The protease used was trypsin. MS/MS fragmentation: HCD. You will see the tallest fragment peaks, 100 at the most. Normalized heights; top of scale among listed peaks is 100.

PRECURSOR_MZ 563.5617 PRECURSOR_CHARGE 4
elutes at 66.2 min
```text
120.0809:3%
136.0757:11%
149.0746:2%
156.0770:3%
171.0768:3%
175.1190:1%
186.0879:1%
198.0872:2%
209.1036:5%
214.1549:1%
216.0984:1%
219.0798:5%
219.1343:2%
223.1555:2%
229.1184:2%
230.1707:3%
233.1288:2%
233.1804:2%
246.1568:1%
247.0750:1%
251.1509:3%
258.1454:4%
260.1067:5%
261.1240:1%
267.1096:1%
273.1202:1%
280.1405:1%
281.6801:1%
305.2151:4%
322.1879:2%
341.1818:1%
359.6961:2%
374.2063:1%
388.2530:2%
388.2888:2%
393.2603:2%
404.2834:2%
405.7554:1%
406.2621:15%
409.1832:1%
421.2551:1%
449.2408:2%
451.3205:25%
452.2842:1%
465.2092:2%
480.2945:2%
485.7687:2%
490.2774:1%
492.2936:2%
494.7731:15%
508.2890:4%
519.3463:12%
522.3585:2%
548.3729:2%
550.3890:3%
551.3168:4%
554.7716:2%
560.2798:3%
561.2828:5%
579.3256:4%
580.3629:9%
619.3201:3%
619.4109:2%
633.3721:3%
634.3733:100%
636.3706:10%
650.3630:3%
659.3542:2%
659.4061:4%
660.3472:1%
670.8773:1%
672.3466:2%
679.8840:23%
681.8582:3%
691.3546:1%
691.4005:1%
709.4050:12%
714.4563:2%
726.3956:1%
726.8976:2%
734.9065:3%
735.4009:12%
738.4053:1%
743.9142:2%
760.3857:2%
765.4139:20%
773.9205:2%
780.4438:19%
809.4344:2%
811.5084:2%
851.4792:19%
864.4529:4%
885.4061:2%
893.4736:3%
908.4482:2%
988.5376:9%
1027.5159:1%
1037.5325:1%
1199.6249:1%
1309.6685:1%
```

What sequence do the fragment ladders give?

At charge 4+, a precursor m/z of 563.5617 gives a neutral mass of 2250.218 Da.

Stepping through the y ions from the C-terminus, beginning from water plus a proton (19.018):
y1 451.3205: +432.3027 = K(+304.21)
y2 580.3629: +129.0424 = E
y3 709.4050: +129.0421 = E
y4 780.4438: +71.0388 = A
y5 851.4792: +71.0354 = A
y6 988.5376: +137.0584 = H
How far from the last y ion to MH+? 1262.69 = an unassigned stretch

From the N-terminus, the b series, with one proton (1.007) as its origin:
b1 406.2621: +405.2548 = T with the terminal +304.21
b2 519.3463: +113.0842 = L/I
b3 634.3733: +115.0270 = D
b4 765.4139: +131.0406 = M
b5 893.4736: +128.0597 = Q
b7 1037.5325: +144.0589 = a gap that fits G + S (order open)

b 1037.5325 plus y 988.5376 differs from the neutral mass plus two protons by 226.16 = a gap consistent with L/I + L/I

The steps fix (+304.21)-TLDMQ(144.0589 Da)(226.16 Da)HAAEEK(+304.21), where a mass stands for residues that they leave open. I and L are not distinguished.

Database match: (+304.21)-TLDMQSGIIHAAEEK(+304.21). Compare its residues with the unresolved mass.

144.0589: SG, 144.053 by calculation
226.16: II, 226.168 by calculation
Total: 2250.218 Da calculated, 2250.218 Da from the precursor.

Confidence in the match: very strong
Ion assignments: int. QS-H2O 198.0872, int. HA 209.1036, int. QS 216.0984, int. DM-CO 219.0798, int. IH-CO 223.1555, int. LD 229.1184, int. DM 247.0750, int. IH 251.1509, int. SGI 258.1454, int. MQ 260.1067, int. QSG 273.1202, int. HAA 280.1405, y2-H2O(2+) 281.6801, whole tag 305.2151, int. IHA 322.1879, b1 406.2621, int. HAAE 409.1832, int. GIIH 421.2551, y1 451.3205, y6-H2O(2+) 485.7687, y6(2+) 494.7731, b2 519.3463, y7(2+) 551.3168, y2 580.3629, b3 634.3733, y9(2+) 636.3706, y10-H2O(2+) 670.8773, y10(2+) 679.8840, y3-H2O 691.4005, y3 709.4050, y11-H2O(2+) 734.9065, y11-NH3(2+) 735.4009, y11(2+) 743.9142, b4 765.4139, y4 780.4438, y12(2+) 809.4344, y5 851.4792, b5 893.4736, y6 988.5376, b7 1037.5325